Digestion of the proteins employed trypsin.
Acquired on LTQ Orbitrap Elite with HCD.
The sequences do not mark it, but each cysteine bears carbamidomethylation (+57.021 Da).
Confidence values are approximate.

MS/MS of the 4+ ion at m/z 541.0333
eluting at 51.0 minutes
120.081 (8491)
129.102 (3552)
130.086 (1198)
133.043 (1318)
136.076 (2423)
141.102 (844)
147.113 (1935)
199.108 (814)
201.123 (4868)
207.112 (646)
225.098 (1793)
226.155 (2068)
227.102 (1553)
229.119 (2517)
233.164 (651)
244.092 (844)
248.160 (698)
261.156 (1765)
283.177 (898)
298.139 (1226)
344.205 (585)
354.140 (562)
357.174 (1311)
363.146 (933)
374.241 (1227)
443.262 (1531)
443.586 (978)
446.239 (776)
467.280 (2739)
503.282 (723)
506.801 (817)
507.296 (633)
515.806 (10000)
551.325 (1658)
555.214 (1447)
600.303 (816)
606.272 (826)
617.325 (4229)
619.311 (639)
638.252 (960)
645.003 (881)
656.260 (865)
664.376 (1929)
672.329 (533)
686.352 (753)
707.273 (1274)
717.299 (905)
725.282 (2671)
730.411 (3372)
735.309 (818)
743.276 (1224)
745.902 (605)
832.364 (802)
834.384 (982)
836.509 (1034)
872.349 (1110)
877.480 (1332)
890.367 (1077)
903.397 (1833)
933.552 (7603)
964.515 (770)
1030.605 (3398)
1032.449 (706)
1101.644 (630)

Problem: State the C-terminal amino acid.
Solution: Lysine [K].

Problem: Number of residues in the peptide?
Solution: It has 19 residues.

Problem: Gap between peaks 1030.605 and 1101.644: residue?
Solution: Delta = 71.039; match: alanine (A) (residue mass 71.037).

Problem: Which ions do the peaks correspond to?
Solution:
mz,ion
515.806,y9++
120.081,imm(F)
933.552,y8
201.123,a2
129.102,y1-H2O
1030.605,y9
467.280,y8++
229.119,b2
136.076,imm(Y)
226.155,PK internal
147.113,y1
664.376,y12++
551.325,y10++
227.102,PE internal
133.043,imm(C(cam))
298.139,PEA internal
130.086,y1-NH3
836.509,y7
834.384,b7
283.177,GPK internal
645.003,y17+++
606.272,b11-NH3++
506.801,y9-H2O++
199.108,PE-CO internal
446.239,GPKY internal
686.352,PKYPEA internal
248.160,y2
507.296,y9-NH3++
1101.644,y10
745.902,y13++
344.205,y9+++

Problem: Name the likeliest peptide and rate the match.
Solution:
  VECGPKYPEAPPSVRFVTK	99%

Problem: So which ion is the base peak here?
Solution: m/z 515.806 is identified as y9++, representing the last 9 residues (PPSVRFVTK), charge 2+.

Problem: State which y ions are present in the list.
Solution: y1, y2, y7, y8, y9, y10, y12, y13 and y17.

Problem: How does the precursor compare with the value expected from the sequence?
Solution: Taking 541.0332 as the calculated m/z, the error equals +0.2 ppm.